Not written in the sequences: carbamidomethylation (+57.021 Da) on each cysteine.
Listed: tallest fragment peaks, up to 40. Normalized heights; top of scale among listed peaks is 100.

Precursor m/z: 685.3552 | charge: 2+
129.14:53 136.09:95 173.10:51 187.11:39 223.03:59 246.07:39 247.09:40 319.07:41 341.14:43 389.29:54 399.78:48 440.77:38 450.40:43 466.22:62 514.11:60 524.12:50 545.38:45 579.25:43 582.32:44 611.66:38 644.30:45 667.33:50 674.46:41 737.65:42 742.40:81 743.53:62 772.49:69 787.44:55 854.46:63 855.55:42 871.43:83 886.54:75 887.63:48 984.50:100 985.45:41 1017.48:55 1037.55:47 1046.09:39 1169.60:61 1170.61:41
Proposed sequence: VTNALEYISTMK
ID confidence: 99%
Mods: none; Chemical formula: C60H100N14O20S; Calculated monoisotopic mass: 1368.6959 Da; Precursor error: -0.0 ppm; Intensity explained: 33%; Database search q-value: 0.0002
Fragment matches:
129.14 53 y1-H2O
136.09 95 imm. Y
173.10 51 a2
187.11 39 n/a
223.03 59 n/a
246.07 39 n/a
247.09 40 n/a
319.07 41 n/a
341.14 43 n/a
389.29 54 n/a
399.78 48 n/a
440.77 38 n/a
450.40 43 n/a
466.22 62 y4
514.11 60 n/a
524.12 50 n/a
545.38 45 n/a
579.25 43 y5
582.32 44 n/a
611.66 38 n/a
644.30 45 n/a
667.33 50 n/a
674.46 41 n/a
737.65 42 n/a
742.40 81 y6
743.53 62 n/a
772.49 69 n/a
787.44 55 n/a
854.46 63 n/a
855.55 42 n/a
871.43 83 y7
886.54 75 n/a
887.63 48 n/a
984.50 100 y8
985.45 41 y8 isotope
1017.48 55 n/a
1037.55 47 n/a
1046.09 39 n/a
1169.60 61 y10
1170.61 41 y10 isotope

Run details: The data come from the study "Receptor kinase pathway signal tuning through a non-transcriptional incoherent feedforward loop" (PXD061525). The sample was prepared from Arabidopsis thaliana. Experimental condition: treatment: CLE45 peptide; material: roots; dose: 20 nM; time: 3 h treatment; extract: anti-GFP immunoprecipitate, gel lane 15-250 kDa. Enzyme used for proteolysis: trypsin. MS/MS acquired on Orbitrap Fusion. Fragment m/z values are accurate only to about 0.5.